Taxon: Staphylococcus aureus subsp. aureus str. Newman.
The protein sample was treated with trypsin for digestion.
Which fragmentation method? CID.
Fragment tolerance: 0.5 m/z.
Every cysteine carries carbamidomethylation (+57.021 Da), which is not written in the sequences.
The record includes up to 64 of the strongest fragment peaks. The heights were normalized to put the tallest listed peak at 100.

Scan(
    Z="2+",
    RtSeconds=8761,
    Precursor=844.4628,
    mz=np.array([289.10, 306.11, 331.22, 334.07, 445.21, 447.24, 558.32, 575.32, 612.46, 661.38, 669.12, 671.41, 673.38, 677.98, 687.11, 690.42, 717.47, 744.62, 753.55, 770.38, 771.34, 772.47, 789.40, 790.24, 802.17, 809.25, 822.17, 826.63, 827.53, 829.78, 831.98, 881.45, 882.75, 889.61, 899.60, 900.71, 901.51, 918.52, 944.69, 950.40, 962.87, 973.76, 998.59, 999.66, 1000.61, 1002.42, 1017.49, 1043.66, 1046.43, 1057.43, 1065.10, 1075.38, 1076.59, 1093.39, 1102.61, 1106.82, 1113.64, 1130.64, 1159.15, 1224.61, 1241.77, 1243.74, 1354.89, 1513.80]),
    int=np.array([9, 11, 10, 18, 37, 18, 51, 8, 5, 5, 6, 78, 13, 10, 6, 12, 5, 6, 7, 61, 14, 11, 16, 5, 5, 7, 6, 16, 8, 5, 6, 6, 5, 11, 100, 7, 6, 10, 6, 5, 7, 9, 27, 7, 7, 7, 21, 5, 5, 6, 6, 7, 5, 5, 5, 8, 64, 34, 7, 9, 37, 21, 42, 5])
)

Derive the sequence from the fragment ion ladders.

The precursor at m/z 844.4628 with charge 2+ has a neutral mass of 1686.911 Da.

y series (read from the C-terminus; start 19.018, water plus a proton):
y? 331.22: +312.20 = tentatively R + R
y? 445.21: +113.99 = N
y? 558.32: +113.11 = L/I
y? 671.41: +113.09 = L/I
y? 770.38: +98.97 = V
y? 899.60: +129.22 = E
y? 998.59: +98.99 = V
y? 1113.64: +115.05 = D
y? 1241.77: +128.13 = K/Q
y? 1354.89: +113.12 = L/I
The gap from the last y ion to the whole peptide (MH+) is 333.03, which corresponds to perhaps F + W, or M(+15.99) + W (order unknown)

b fragments, read from the N-terminus, starting with one proton (1.007):
b2 334.07: +333.06 = perhaps F + W, or M(+15.99) + W (order unknown)
b3 447.24: +113.17 = L/I
b4 575.32: +128.08 = K/Q
b5 690.42: +115.10 = D
b6 789.40: +98.98 = V
b7 918.52: +129.12 = E
b8 1017.49: +98.97 = V
b9 1130.64: +113.15 = L/I
b10 1243.74: +113.10 = L/I
b? 1513.80: +270.06 = perhaps N + R (order unknown)
Last b ion to MH+ minus water: 156.11 = R

Joining the ladders at b 1513.80 and y 331.22: 156.09 = perhaps R, or G + V (order unknown)

These steps get as far as {333.06}L(K/Q)DVEVLLN{156.09}R, leaving the gaps open. Each L may be isoleucine.

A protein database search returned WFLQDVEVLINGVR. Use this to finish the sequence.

333.06 = WF (calculated 333.148)
156.09 = GV (calculated 156.090)
Calculated mass 1686.909 Da; observed 1686.911 Da.

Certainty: 99%
Annotation: [(899.60, "y8"), (671.41, "y6"), (1113.64, "y10"), (770.38, "y7"), (558.32, "y5"), (1354.89, "y12"), (445.21, "y4"), (1241.77, "y11"), (1130.64, "b9"), (998.59, "y9"), (1017.49, "b8"), (1243.74, "b10"), (447.24, "b3"), (334.07, "b2"), (789.40, "b6"), (673.38, "b5-NH3"), (690.42, "b5"), (306.11, "a2"), (677.98, "y12++"), (918.52, "b7"), (331.22, "y3"), (1224.61, "y11-NH3"), (575.32, "b4"), (753.55, "y7-NH3"), (1000.61, "b8-NH3"), (900.71, "y8 isotope"), (999.66, "y9 isotope"), (881.45, "y8-H2O"), (1513.80, "b13"), (1102.61, "a9"), (790.24, "b6 isotope")]